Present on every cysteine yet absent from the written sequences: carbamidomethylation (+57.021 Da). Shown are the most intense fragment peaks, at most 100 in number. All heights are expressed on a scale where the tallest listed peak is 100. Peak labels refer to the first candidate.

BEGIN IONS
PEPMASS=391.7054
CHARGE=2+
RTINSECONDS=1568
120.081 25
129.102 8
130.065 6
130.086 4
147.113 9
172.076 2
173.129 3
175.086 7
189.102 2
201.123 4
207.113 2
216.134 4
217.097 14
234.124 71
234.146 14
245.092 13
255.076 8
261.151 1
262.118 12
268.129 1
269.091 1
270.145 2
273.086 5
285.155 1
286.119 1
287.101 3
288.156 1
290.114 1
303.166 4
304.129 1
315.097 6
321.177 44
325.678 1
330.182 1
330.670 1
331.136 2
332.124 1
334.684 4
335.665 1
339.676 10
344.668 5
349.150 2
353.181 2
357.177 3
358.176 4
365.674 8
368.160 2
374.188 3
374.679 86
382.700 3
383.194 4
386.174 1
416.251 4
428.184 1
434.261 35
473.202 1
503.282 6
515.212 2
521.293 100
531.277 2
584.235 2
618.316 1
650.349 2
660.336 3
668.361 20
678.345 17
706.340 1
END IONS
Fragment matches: y1 +K = 147.113, y2 +S = 234.146, y3 +S = 321.177, y4 +L = 434.261, y5 +S = 521.293, y5^2 = 261.151, y6 +F = 668.361, y6^2 = 334.684, b2 +NF = 262.118, b3 +S = 349.150, y1-H2O = 129.102, y1-NH3 = 130.086, y2-H2O = 216.134, y3-H2O = 303.166, y4-H2O = 416.251, y5-H2O = 503.282, y6-H2O = 650.349, y6-H2O^2 = 325.678, b2-NH3 = 245.092, b3-H2O = 331.136, b3-NH3 = 332.124, a2 = 234.124, precursor-H2O^2 = 382.700, precursor-NH3^2 = 383.194, internal-SL-CO = 173.129, internal-SL = 201.123, internal-SLS-H2O = 270.145, internal-SLS = 288.156, Imm-F = 120.081
What it could be:
  NFSLSSK, 99%
Modified residues: none
Theoretical neutral mass: 781.3970 Da
Precursor error: -1.0 ppm
Explained intensity: 65%
Neutral mass: 781.396 Da
Residues whose order the peaks leave open: none

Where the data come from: Sample details: run type: standard. Fragmentation = HCD. Source: synthetic peptides.